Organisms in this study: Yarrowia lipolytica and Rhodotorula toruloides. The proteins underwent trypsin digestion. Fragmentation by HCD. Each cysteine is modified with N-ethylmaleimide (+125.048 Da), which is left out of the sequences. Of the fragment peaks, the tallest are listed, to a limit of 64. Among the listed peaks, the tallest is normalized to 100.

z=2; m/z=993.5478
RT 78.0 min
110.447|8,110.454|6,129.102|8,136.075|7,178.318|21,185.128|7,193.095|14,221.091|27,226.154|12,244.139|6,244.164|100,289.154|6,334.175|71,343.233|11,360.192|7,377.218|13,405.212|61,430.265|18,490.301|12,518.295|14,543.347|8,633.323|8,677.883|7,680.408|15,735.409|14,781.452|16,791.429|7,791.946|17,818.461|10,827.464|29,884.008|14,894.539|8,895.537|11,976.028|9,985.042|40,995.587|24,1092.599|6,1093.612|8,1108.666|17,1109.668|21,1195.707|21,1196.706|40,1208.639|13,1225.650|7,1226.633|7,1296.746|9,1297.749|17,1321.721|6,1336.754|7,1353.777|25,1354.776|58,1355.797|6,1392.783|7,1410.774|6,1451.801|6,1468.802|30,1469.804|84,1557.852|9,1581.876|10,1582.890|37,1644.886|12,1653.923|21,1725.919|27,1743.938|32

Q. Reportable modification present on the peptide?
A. No reportable modification.

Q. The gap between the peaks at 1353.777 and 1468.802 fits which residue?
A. It works out to 115.025, which fits aspartate (D) (residue mass 115.027).

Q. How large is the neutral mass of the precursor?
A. The neutral mass is 1985.081 Da, from (m/z − 1.00728) × 2.

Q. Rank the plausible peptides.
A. GYIALDGTSLTLTHLSVPK, probability 99%

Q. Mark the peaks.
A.
mz,ion
244.164,y2
334.175,b3
405.212,b4
985.042,precursor-NH3 2+
1468.802,y14
221.091,b2
1353.777,y13
995.587,y9
1195.707,y11
1109.668,y10 iso1
430.265,y4
1108.666,y10
781.452,y7
680.408,y6
518.295,b5
193.095,a2
377.218,a4
226.154,y2-H2O
490.301,a5
343.233,y3
1581.876,y15
1296.746,y12
543.347,y5
129.102,y1-H2O
894.539,y8
633.323,b6
1336.754,y13-NH3
136.075,imm. Y
185.128,internal IA

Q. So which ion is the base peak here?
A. m/z 244.164 is y2: the last 2 residues (PK), charge 1+.

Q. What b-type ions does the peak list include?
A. b2, b3, b4, b5 and b6.

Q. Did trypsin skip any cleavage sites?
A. Missed sites: 0.